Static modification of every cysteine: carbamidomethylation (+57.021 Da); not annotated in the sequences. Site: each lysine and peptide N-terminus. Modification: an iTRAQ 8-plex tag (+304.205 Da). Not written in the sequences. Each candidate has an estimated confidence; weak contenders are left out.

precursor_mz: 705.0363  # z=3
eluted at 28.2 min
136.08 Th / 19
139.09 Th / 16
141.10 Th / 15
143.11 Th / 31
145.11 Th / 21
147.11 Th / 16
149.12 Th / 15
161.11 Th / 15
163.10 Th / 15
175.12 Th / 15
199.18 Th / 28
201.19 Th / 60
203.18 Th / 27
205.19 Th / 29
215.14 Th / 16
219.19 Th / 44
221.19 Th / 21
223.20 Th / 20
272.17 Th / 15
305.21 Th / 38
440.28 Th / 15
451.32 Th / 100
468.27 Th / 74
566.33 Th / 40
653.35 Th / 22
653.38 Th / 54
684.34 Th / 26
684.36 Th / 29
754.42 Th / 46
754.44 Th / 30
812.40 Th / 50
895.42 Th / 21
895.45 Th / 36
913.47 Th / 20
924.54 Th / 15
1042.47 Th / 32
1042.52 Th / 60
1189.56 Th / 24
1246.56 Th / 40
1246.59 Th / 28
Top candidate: YSEQTEFGITSDK (90%)
PTMs: only the fixed ones
Calculated monoisotopic mass: 2112.0836 Da
Explained intensity: 49%
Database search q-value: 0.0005
Protein: IkappaB kinase (IKBKB, A0ABI7ZHV1)
Protein positions: 497-509
Measured neutral mass: 2112.087 Da
Order taken from the database: S2-E3, S11-D12
Ion assignments: y1 = 451.32, y3 = 653.38, y4 = 754.42, y6 = 924.54, b1 = 468.27, b3 = 684.34, b4 = 812.40, b5 = 913.47, b6 = 1042.52, b7 = 1189.56, b8 = 1246.59, b5-H2O = 895.45, a1 = 440.28, Y immonium = 136.08, whole tag = 305.21

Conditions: Derived from Felis catus. Recorded for this sample: time: 7 days post-infection. The enzyme used for digestion was trypsin. Data acquired on TripleTOF 5600.